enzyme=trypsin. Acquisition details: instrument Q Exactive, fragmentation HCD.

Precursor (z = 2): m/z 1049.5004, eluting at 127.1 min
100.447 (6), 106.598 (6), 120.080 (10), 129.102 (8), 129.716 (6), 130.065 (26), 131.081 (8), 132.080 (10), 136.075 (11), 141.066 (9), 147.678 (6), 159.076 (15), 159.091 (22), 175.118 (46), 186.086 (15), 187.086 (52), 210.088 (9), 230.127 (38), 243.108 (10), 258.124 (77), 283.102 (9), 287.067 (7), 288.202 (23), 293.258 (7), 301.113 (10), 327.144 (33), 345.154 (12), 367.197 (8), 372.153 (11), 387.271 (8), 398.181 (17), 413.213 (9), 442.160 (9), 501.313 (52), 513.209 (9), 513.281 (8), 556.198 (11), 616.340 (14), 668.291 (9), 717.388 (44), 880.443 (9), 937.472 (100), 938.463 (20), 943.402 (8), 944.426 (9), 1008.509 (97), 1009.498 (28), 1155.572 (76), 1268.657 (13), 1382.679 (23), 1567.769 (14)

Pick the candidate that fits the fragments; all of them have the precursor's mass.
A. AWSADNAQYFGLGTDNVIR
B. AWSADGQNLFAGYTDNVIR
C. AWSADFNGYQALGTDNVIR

Choice B (AWSADGQNLFAGYTDNVIR).

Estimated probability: 0.99
Annotation: y8 = 937.472 | y9 = 1008.509 | b2 = 258.124 | y10 = 1155.572 | y4 = 501.313 | y1 = 175.118 | y6 = 717.388 | a2 = 230.127 | b3-H2O = 327.144 | y2 = 288.202 | imm(W) = 159.091 | b4-H2O = 398.181 | internal GQ = 186.086 | internal SA = 159.076 | y5 = 616.340 | y14 = 1567.769 | y11 = 1268.657 | b3 = 345.154 | internal ADGQ = 372.153 | imm(Y) = 136.075 | internal QN = 243.108 | imm(F) = 120.080 | internal DGQ = 301.113 | b5-H2O = 513.209 | internal SA-H2O = 141.066 | internal GQNL = 413.213 | y7 = 880.443 | y3 = 387.271 | internal SA-CO = 131.081